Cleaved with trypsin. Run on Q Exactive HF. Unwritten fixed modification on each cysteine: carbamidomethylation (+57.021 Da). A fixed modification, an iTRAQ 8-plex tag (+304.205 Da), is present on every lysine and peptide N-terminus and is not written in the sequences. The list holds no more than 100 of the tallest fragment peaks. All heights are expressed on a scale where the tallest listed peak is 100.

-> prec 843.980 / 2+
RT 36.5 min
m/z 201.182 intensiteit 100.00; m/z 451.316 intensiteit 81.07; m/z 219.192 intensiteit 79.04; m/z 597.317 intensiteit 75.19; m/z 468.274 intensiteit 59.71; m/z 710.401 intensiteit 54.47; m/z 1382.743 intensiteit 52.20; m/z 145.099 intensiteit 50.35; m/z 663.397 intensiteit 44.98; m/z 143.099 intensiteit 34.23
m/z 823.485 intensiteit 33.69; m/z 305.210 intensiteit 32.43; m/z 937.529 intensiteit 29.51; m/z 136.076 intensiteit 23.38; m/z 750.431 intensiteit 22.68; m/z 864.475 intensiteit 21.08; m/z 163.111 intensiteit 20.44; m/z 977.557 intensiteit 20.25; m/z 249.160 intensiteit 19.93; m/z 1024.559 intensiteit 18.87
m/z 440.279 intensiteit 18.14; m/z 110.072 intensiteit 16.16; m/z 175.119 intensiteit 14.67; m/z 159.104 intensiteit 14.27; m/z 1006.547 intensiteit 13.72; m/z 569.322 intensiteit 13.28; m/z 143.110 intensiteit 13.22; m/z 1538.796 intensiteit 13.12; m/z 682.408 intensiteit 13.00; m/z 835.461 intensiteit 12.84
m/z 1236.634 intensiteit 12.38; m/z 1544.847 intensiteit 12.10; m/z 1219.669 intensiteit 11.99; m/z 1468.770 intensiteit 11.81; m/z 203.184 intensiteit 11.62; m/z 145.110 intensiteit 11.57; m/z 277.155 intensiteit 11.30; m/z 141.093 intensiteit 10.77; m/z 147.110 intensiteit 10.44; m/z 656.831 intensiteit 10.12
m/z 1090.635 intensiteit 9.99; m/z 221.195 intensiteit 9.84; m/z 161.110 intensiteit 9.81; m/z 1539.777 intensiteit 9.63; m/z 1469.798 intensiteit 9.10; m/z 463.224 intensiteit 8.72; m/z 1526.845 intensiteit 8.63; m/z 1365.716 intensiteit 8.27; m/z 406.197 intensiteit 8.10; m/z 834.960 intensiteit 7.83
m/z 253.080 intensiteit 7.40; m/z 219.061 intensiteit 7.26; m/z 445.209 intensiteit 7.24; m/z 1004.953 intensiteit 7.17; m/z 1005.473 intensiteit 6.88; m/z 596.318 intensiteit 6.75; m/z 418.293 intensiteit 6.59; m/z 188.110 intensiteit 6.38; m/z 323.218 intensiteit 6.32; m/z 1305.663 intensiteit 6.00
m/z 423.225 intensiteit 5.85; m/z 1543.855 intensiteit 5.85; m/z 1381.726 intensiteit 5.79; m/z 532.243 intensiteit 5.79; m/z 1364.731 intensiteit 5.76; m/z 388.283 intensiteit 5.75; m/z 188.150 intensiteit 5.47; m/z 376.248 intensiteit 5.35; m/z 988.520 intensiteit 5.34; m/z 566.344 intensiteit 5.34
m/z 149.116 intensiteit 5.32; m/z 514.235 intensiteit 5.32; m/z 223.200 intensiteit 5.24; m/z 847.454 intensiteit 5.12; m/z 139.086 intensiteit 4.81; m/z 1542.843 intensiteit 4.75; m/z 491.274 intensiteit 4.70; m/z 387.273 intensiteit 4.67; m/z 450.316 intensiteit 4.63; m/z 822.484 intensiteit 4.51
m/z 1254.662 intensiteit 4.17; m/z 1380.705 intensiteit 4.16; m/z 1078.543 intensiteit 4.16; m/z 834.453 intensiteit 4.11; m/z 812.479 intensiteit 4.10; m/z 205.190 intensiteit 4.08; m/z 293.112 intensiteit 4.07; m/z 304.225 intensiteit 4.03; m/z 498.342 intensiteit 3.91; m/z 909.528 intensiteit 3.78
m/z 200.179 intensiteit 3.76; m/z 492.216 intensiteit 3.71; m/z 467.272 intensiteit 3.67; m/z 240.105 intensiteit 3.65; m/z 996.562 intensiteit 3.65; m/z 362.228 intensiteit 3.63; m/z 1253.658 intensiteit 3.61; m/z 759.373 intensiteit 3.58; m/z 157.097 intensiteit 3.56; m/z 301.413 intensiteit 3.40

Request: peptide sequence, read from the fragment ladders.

The precursor at m/z 843.980 with charge 2+ has a neutral mass of 1685.945 Da.

y ions: C-terminus first, starting mass water plus a proton (19.018):
y1 451.316: +432.298 = K(+304.21)
y2 566.344: +115.028 = D
y3 663.397: +97.053 = P
y4 750.431: +87.034 = S
y5 864.475: +114.044 = N
y6 977.557: +113.082 = L/I
y7 1090.635: +113.078 = L/I
y8 1219.669: +129.034 = E
Between the last y ion and the whole peptide (MH+): 467.28 = Y with the terminal +304.21

Starting from a proton (1.007), the b series reads from the N-terminus:
b1 468.274: +467.267 = Y with the terminal +304.21
b2 597.317: +129.043 = E
b3 710.401: +113.084 = L/I
b4 823.485: +113.084 = L/I
b5 937.529: +114.044 = N
b6 1024.559: +87.030 = S
b8 1236.634: +212.075 = a gap consistent with D + P
Final b -> MH+ less water: 432.31 = K(+304.21)

The sequence assigned to this spectrum is YEILNSPDK, and its computed mass is 1685.945 Da. The steps do not tell L from I, so the letters chosen there are not shown by the ladders.

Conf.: 99%
Annotation: y1 451.316, y2 566.344, y3 663.397, y4 750.431, y5 864.475, y6 977.557, y7 1090.635, y8 1219.669, b1 468.274, b2 597.317, b3 710.401, b4 823.485, b5 937.529, b6 1024.559, b8 1236.634, y5-NH3 847.454, b6-H2O 1006.547, a1 440.279, a2 569.322, a3 682.408, a5 909.528, a6 996.562, p-NH3++ 835.461, Imm-Y 136.076, tag ion 305.210